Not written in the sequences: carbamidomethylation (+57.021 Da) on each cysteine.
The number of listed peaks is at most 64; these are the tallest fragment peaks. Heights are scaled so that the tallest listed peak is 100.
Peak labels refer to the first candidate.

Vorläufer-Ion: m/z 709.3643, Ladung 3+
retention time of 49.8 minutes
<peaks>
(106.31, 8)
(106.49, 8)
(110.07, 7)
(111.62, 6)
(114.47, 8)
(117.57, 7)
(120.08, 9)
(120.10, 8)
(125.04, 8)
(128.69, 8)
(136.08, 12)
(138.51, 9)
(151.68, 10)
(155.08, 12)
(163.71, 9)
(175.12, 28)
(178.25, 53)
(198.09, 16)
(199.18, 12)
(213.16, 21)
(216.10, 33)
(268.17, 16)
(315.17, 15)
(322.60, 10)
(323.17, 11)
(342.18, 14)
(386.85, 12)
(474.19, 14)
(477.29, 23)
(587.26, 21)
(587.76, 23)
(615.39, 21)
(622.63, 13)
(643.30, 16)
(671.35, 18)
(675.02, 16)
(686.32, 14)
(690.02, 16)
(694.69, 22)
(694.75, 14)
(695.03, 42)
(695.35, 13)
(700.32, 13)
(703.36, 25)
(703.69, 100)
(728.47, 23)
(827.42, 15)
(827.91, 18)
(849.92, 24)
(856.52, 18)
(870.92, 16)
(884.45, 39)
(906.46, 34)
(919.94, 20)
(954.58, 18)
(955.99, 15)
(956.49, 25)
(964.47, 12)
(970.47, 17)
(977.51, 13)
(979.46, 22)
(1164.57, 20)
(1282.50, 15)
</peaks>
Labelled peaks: y1 175.12 | y5 615.39 | y6 728.47 | y7 856.52 | y8++ 477.29 | y14++ 849.92 | y15++ 906.46 | y16++ 955.99 | y17+++ 671.35 | b2 216.10 | b3 315.17 | b2-H2O 198.09 | parent-H2O+++ 703.36 | parent-NH3+++ 703.69 | Imm-Y 136.08 | y16++ M+1 956.49
Peptide matches:
- NTVLYSETINPQIVEVLR + a calcium ion in place of two protons (+37.947 Da) (site open), probability 40%

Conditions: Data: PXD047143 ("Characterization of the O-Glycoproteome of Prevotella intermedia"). Species of origin: Prevotella intermedia ATCC 25611 = DSM 20706. Recorded for this sample: strain: ATCC 25611. The proteins underwent trypsin digestion. Instrument of acquisition: Orbitrap Fusion Lumos.